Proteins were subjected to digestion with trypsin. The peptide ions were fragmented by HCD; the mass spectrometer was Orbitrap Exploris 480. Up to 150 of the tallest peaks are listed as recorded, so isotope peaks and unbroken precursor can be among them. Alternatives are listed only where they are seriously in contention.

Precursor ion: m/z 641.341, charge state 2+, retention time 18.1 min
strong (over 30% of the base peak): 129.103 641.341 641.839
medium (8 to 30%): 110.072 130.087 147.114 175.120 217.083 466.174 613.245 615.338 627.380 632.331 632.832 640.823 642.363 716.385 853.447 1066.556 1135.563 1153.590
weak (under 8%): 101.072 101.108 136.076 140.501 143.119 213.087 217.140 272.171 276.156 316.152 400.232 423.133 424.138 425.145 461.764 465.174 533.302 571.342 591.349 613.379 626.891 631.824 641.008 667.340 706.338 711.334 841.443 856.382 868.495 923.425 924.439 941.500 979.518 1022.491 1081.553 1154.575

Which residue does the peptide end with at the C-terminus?
Lysine, symbol K.

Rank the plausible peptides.
KSSGTSYPDVLK [high]

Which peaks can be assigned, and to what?
147.114 → y1
571.342 → y5
979.518 → y9
1066.556 → y10
1153.590 → y11
711.334 → b7
923.425 → b9
1022.491 → b10
1135.563 → b11
129.103 → y1-H2O
130.087 → y1-NH3
716.385 → y6-H2O
101.108 → a1
632.331 → prec-H2O++
641.341 → prec++
136.076 → Imm-Y
632.832 → prec-H2O++ iso1
641.839 → prec++ iso1

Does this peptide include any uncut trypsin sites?
1, namely after K1.

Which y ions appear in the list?
y1, y5, y9, y10 and y11.

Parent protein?
Serine protease 1 (PRSS1, P00760, Bos taurus), residues 148 to 159.

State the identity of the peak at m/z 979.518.
m/z: 979.518 | Ion: y9 | Description: the last 9 residues (GTSYPDVLK), charge 1+